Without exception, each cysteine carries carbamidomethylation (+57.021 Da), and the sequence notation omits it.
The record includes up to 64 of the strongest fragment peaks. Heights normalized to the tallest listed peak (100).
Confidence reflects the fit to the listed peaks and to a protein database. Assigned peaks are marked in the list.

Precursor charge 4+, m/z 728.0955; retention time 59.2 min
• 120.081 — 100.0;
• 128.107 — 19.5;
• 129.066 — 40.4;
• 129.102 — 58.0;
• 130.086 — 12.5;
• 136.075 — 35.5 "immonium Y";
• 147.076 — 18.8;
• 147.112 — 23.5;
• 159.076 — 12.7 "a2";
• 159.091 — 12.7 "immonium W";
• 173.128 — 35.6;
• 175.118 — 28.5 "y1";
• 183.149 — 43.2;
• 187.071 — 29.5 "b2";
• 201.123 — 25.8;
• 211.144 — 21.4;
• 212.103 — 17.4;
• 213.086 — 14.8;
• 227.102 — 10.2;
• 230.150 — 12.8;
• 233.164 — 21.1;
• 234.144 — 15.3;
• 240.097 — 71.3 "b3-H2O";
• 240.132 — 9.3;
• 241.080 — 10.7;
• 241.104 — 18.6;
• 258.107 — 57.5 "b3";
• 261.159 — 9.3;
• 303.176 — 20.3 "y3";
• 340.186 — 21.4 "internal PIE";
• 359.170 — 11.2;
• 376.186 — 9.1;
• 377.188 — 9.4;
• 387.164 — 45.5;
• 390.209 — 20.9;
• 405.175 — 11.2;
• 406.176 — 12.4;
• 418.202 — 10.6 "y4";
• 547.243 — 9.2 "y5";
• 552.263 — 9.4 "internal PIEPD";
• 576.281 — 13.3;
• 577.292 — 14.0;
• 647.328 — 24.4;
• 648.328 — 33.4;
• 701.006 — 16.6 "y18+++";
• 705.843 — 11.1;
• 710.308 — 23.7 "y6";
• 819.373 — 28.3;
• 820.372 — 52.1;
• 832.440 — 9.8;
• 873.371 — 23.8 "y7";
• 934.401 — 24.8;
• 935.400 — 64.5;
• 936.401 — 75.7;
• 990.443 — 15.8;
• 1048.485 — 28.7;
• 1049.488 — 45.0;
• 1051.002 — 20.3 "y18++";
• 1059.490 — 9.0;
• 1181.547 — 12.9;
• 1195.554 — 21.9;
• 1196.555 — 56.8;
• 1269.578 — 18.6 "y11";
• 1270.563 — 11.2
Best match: EGAPIEPDPPVSHWKPEAVYYEDGAR - 90%
Elemental formula: C132H189N33O42
Intensity explained: 26%
Bonds covered: 10 of 25
Source protein: Isoform 2 of Serine/threonine-protein phosphatase PGAM5, mitochondrial (Pgam5, Q8BX10-2)
Position in protein: 176-201
Species: Mus musculus
Neutral mass: 2908.353 Da
Order not fixed by the main ion series: E1-G2, P4-D8, P9-K15, P16-V19, G24-A25

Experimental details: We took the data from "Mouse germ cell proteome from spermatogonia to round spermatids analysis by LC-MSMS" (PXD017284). Sample organism: Mus musculus. Conditions of this sample: material: male germ cells; fraction: fraction 1. Cleavage enzyme: trypsin. Note that the data were acquired on Q Exactive HF with HCD fragmentation.